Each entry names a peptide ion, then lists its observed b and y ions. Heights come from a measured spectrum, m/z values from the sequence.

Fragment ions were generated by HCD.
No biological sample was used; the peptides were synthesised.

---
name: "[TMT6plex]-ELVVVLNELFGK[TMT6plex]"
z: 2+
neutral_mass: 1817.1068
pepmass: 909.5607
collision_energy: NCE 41
peak_mz: [359.2128,376.2757,433.2972,472.2969,571.3653,580.3656,670.4337,693.4497,769.5021,822.4922,882.5862,936.5352,1049.6193,1125.6716,1148.6876]
rel: [82.0,46.0,35.0,88.0,100.0,30.0,76.0,19.0,37.0,6.0,14.0,13.0,12.0,5.0,7.0]
assignment: ["b1","y1","y2","b2","b3","y3","b4","y4","b5","y5","b6","y6","y7","b8","y8"]

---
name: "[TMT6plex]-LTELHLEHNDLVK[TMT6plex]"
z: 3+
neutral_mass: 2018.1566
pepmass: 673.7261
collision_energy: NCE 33
peak_mz: [343.2543,376.2757,412.2474,444.3019,468.7894,475.3441,477.7821,533.3107,542.3034,573.3445,588.4282,598.8455,601.8402,658.8616,667.3749,686.4286,703.4551,716.3751,723.9169,772.9172,788.4382,817.4981,822.4514,823.4875,838.9621,936.5716,954.5570,1065.6141,1083.5996,1196.6836]
rel: [11.0,81.0,100.0,5.0,30.0,61.0,77.0,73.0,13.0,48.0,59.0,20.0,37.0,37.0,16.0,87.0,57.0,61.0,10.0,19.0,2.0,67.0,11.0,49.0,5.0,24.0,25.0,37.0,12.0,3.0]
assignment: ["b1","y1","b5++","b2","b6++","y2","y6++","b7++","y7++","b3","y3","y8++","b8++","b9++","y9++","b4","y4","b10++","y10++","b11++","y11++","y5","b12++","b5","y12++","b6","y6","b7","y7","y8"]

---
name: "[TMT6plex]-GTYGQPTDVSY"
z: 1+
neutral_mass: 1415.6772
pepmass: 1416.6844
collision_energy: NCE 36
peak_mz: [182.0812,269.1132,287.1917,388.2393,551.3027,608.3242,681.3090,736.3827,833.4355,934.4832,1049.5101,1148.5785,1235.6106]
rel: [2.0,4.0,19.0,48.0,46.0,84.0,4.0,100.0,4.0,6.0,63.0,4.0,2.0]
assignment: ["y1","y2","b1","b2","b3","b4","y6","b5","b6","b7","b8","b9","b10"]

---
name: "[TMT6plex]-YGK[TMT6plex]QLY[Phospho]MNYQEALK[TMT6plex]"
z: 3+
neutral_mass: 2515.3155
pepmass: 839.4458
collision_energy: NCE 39
peak_mz: [376.2757,393.2336,404.2601,450.2550,468.2894,489.3598,524.8314,560.3969,646.3463,689.4395,711.8665,768.8879,817.4981,850.4196,914.4489,935.5715,978.9702,980.5614,1014.4888,1048.6555,1062.5519,1071.0308,1094.6044,1225.6448,1291.6852]
rel: [100.0,20.0,16.0,6.0,41.0,50.0,47.0,56.0,44.0,49.0,16.0,49.0,27.0,16.0,12.0,8.0,10.0,13.0,5.0,4.0,3.0,2.0,8.0,5.0,2.0]
assignment: ["y1","b1","b3++","b2","b4++","y2","b5++","y3","b6++","y4","b7++","b8++","y5","b9++","b10++","b4","b11++","y6","b12++","b5","y13++","b13++","y7","y8","b6"]

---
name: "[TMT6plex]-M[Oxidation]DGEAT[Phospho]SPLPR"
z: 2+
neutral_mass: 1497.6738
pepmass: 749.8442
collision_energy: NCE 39
peak_mz: [175.1190,272.1717,377.2056,385.2558,482.3085,492.2325,549.2540,569.3406]
rel: [58.0,94.0,18.0,6.0,82.0,19.0,8.0,100.0]
assignment: ["y1","y2","b1","y3","y4","b2","b3","y5"]

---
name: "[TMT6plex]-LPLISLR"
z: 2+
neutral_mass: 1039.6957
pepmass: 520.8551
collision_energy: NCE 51
peak_mz: [175.1190,288.2030,343.2543,375.2350,440.3070,488.3191,553.3911,601.4032,666.4752,698.4559,753.5072]
rel: [100.0,9.0,100.0,11.0,24.0,9.0,52.0,7.0,7.0,25.0,2.0]
assignment: ["y1","y2","b1","y3","b2","y4","b3","y5","b4","y6","b5"]

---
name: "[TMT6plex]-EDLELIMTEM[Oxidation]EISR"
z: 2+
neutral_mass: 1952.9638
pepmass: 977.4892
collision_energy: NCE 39
peak_mz: [175.1190,262.1510,359.2128,375.2350,474.2397,504.2776,587.3238,651.3130,716.3664,829.4504,942.5345,1012.4438,1073.5751,1125.5278,1174.6227,1303.6653]
rel: [36.0,9.0,33.0,24.0,100.0,9.0,42.0,2.0,66.0,57.0,40.0,1.0,12.0,1.0,14.0,10.0]
assignment: ["y1","y2","b1","y3","b2","y4","b3","y5","b4","b5","b6","y8","b7","y9","b8","b9"]

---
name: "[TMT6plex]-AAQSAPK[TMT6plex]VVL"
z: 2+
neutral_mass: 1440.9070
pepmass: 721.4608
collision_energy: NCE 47
peak_mz: [231.1703,301.2073,372.2444,500.3030,556.8450,587.3350,606.3793,658.3721,687.4966,755.4249,784.5494,855.5865,942.6185]
rel: [16.0,100.0,61.0,55.0,20.0,57.0,3.0,33.0,3.0,3.0,21.0,3.0,2.0]
assignment: ["y2","b1","b2","b3","b7++","b4","b8++","b5","y4","b6","y5","y6","y7"]